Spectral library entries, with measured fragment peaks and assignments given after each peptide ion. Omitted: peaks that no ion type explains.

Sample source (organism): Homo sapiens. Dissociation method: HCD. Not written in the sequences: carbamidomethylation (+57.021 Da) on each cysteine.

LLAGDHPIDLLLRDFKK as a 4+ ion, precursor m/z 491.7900
110.071	55	Imm-H
120.081	25	Imm-F
129.102	88	y1-H2O
130.086	41	y1-NH3
147.113	49	y1
157.133	10	internal-LA-CO
183.149	23	internal-PI-CO
185.128	7	internal-LA
199.180	100	a2
211.143	6	internal-PI
225.098	7	internal-DH-CO
227.175	22	b2
235.119	6	internal-HP
253.093	8	internal-DH
275.208	6	y2
276.170	9	internal-FK
310.114	11	internal-GDH
326.170	11	internal-PID
381.150	31	internal-AGDH
422.275	14	y3
498.962	7	y12^3
499.298	8	y12^3+i
516.830	9	y8^2
537.306	5	y4
556.315	6	y14^3
579.993	36	y15^3
617.686	6	y16^3
670.406	5	y11-H2O^2
679.412	38	y11^2
747.948	5	y12^2
806.482	8	y6
833.965	6	y14^2
1147.685	6	y9
Match confidence: almost certain

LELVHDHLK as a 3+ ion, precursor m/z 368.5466
110.072	27	Imm-H
129.103	45	y1-H2O
130.087	30	y1-NH3
147.114	29	y1
185.166	33	internal-LV-CO
213.161	4	internal-LV
215.140	100	a2
223.157	11	internal-HL-CO
225.125	9	b2-H2O
237.136	9	internal-VH
242.188	7	y2-H2O
243.135	42	b2
251.152	37	internal-HL
253.094	47	internal-HD
260.198	18	y2
316.171	13	y5-H2O^2
325.176	31	y5^2
350.220	6	internal-LVH
352.163	8	internal-VHD
366.178	19	internal-DHL
374.710	8	y6^2
379.248	8	y3-H2O
390.154	11	internal-HDH
397.258	39	y3
486.770	7	y8-H2O^2
489.224	7	internal-VHDH
494.275	9	y4-H2O
503.239	27	internal-HDHL
512.286	28	y4
631.335	17	y5-H2O
649.345	45	y5
730.405	4	y6-H2O
748.415	18	y6
826.425	6	b7-H2O
844.436	6	b7
Match confidence: almost certain

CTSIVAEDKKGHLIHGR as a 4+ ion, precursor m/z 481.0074
110.071	40	Imm-H
133.043	74	a1
143.118	15	internal-VA-CO
171.076	36	internal-TS-H2O
171.112	16	internal-VA
173.128	100	internal-SI-CO
175.119	51	y1
185.103	18	y3^2
189.087	11	internal-TS
201.123	48	internal-SI
232.139	27	y2
234.089	53	a2
244.128	11	internal-DK
251.149	25	internal-HL
262.084	22	b2
300.191	11	internal-SIV
331.107	20	b3-H2O
349.216	13	y9^3
369.198	69	y3
444.192	13	b4-H2O
454.252	45	y12^3
487.276	42	y13^3
523.321	37	y9^2
580.834	26	y10^2
595.367	28	y5
636.848	11	y11-NH3^2
645.359	23	y11^2
680.873	86	y12^2
730.409	64	y13^2
732.425	14	y6
789.444	39	y7
917.534	18	y8
Match confidence: almost certain